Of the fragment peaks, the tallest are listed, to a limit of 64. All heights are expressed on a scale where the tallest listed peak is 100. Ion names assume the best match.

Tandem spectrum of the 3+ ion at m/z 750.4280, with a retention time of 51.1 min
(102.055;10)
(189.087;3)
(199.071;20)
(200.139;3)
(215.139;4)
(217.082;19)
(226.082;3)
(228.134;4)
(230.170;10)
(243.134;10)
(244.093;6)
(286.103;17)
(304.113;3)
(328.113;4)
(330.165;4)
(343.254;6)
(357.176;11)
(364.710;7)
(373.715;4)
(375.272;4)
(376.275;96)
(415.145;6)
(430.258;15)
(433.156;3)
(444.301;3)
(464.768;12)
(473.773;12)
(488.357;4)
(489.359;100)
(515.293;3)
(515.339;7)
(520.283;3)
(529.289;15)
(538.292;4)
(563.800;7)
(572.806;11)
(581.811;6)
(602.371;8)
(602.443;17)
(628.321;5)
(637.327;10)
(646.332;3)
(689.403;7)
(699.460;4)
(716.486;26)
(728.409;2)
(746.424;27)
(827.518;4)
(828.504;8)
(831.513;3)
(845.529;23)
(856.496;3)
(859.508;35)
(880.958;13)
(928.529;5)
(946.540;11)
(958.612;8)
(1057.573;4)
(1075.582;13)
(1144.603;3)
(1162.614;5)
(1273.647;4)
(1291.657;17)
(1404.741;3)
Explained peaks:
102.055: immonium E
189.087: internal SE-CO
199.071: internal SE-H2O
200.139: internal NL-CO
215.139: internal EI-CO
217.082: internal SE
226.082: internal EN-H2O
228.134: internal NL
230.170: cleaved tag
243.134: internal EI
244.093: internal EN
286.103: internal SES-H2O
304.113: internal SES
330.165: internal LSE
343.254: b1
357.176: internal IEN
376.275: y1
433.156: internal SESE
444.301: b2
489.359: y2
515.339: b3
602.371: b4
602.443: y3
689.403: b5
699.460: y4-NH3
716.486: y4
728.409: b6-H2O
746.424: b6
827.518: y5-H2O
828.504: y5-NH3
831.513: a7
845.529: y5
859.508: b7
928.529: b8-H2O
946.540: b8
958.612: y6
1057.573: b9-H2O
1075.582: b9
1144.603: b10-H2O
1162.614: b10
1273.647: b11-H2O
1291.657: b11
1404.741: b12
Suggested sequence: (tmt)-ITASSGLSESEIENLIK(tmt) (prob. 99%)
Modifications: a TMT 6/10/11-plex tag on the N-terminus and a TMT 6/10/11-plex tag on K17
Formula: C92[13C]8H171N21[15N]2O34
Precursor mass error: +2.4 ppm
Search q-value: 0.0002
Protein match: Chaperone protein DnaK (dnaK, A0A6P1ZEN0)
Species: Oceanidesulfovibrio marinus

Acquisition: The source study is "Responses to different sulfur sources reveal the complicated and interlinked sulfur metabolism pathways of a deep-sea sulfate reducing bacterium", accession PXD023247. Organism of origin: Oceanidesulfovibrio marinus. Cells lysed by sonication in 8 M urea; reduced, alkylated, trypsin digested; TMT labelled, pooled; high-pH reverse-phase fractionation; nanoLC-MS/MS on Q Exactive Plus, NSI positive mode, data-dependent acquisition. Sample details: run type: fraction series; strain: CS1; material: cells. Peptides were generated by digestion with trypsin. Acquired on Q Exactive Plus with HCD.